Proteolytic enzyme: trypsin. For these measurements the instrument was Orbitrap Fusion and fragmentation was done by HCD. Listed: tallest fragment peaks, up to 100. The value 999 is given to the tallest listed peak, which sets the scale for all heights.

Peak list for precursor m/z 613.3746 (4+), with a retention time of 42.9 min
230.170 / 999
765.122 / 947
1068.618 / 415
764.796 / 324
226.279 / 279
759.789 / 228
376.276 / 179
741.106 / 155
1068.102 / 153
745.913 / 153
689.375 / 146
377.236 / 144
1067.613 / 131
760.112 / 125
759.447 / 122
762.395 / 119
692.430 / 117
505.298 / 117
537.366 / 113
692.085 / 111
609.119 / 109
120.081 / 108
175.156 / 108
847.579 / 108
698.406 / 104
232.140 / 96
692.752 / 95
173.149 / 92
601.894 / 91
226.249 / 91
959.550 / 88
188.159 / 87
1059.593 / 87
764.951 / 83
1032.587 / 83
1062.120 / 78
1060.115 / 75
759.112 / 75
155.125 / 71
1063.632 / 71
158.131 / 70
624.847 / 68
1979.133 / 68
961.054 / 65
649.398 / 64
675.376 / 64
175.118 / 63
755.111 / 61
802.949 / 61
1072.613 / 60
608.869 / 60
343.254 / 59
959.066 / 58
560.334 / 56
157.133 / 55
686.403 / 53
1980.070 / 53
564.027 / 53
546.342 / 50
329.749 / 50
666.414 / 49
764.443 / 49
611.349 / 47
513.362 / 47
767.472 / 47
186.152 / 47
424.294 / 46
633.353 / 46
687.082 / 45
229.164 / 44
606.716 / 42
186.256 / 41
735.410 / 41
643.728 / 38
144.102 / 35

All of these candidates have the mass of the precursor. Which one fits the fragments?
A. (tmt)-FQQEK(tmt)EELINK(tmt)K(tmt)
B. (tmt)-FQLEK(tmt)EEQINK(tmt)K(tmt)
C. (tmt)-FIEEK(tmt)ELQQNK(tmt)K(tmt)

A, (tmt)-FQQEK(tmt)EELINK(tmt)K(tmt). The b and y ion matches total 17 for A, 8 for B and 5 for C.

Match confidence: 99%
Peak assignments: cleaved tag = 230.170 | y1 = 376.276 | b8^2 = 745.913 | b7^2 = 689.375 | b1 = 377.236 | b4 = 762.395 | b2 = 505.298 | y5^2 = 537.366 | y11^3 = 692.085 | p-17^4 = 609.119 | imm F = 120.081 | y3 = 847.579 | y6^2 = 601.894 | b6^2 = 624.847 | y10^3 = 649.398 | p-18^4 = 608.869 | b5^2 = 560.334 | y7^2 = 666.414 | y3^2 = 424.294 | b3 = 633.353 | y9^3 = 606.716